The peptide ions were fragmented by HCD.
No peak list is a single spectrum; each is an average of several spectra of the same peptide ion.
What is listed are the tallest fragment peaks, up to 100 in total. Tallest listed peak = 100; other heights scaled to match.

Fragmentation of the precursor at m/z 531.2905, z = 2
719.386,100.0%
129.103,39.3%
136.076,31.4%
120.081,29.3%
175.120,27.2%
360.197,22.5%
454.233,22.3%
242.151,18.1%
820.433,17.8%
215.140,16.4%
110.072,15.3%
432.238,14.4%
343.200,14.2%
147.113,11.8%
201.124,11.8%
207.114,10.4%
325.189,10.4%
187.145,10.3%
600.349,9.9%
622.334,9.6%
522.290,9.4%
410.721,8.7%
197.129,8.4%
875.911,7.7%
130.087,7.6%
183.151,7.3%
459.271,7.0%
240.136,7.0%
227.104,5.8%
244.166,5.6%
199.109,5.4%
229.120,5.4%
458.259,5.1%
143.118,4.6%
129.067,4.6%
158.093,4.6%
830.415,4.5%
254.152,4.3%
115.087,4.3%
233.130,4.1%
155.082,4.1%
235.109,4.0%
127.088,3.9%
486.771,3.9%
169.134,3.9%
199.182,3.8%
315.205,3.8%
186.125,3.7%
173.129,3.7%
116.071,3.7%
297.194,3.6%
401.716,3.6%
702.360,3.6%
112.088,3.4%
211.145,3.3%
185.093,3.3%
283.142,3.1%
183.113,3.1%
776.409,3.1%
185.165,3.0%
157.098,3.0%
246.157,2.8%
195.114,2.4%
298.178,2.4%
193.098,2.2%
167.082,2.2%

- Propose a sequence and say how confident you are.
  AGLTPYNVAR - 0.99

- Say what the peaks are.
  [(112.09, "imm. R-NH3"), (129.07, "b2"), (136.08, "imm. Y"), (158.09, "y1-NH3"), (175.12, "y1"), (187.15, "int LT-CO"), (197.13, "int LT-H2O"), (199.11, "int TP"), (215.14, "int LT"), (242.15, "b3"), (246.16, "y2"), (315.21, "a4"), (325.19, "b4-H2O"), (343.20, "b4"), (360.20, "y6++"), (401.72, "y7-H2O++"), (410.72, "y7++"), (458.26, "y8-H2O++"), (459.27, "y4"), (486.77, "y9-H2O++"), (522.29, "parent-H2O++"), (622.33, "y5"), (702.36, "y6-NH3"), (719.39, "y6"), (820.43, "y7")]

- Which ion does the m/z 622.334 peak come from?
  The annotation at m/z 622.334 is y5, which stands for the last 5 residues (YNVAR), charge 1+.

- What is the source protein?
  23S rRNA (uracil(747)-C(5))-methyltransferase RlmC (rlmC, P75817), residues 108 to 117.

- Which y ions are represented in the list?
  y1, y2, y4, y5, y6 and y7.